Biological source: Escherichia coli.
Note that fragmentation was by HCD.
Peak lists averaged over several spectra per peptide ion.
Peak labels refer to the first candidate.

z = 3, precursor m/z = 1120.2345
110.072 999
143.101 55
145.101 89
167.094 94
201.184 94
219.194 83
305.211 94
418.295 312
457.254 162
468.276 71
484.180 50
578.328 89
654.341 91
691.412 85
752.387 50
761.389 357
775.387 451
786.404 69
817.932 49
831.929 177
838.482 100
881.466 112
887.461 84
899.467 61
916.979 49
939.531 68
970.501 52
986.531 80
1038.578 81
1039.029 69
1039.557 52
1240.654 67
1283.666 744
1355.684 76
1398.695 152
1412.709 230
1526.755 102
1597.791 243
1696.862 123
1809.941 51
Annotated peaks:
  457.254 y5
  786.404 y8
  887.461 y9
  986.531 y10
  1283.666 y13
  1398.695 y14
  1526.755 y15
  1597.791 y16
  1696.862 y17
  1809.941 y18
  418.295 b1
  578.328 b2
  691.412 b3
  838.482 b4
  939.531 b5
  1240.654 b8
  1355.684 b9
  1412.709 b10
  775.387 b11²⁺
  831.929 b12²⁺
  881.466 b13²⁺
  916.979 b14²⁺
  110.072 immonium H
  305.211 tag ion
Suggested sequence: [iTRAQ8plex]-IC[Carbamidomethyl]LFTVSDDGHLVAQDPAEVTTVEGAGPR [firm]
Matched intensity: 77%
Protein: 6-phosphogluconolactonase (pgl, P52697)
Taxon: Escherichia coli
Residues the ladder does not order: V6-D8, P17-E19, T22-E24, G25-R29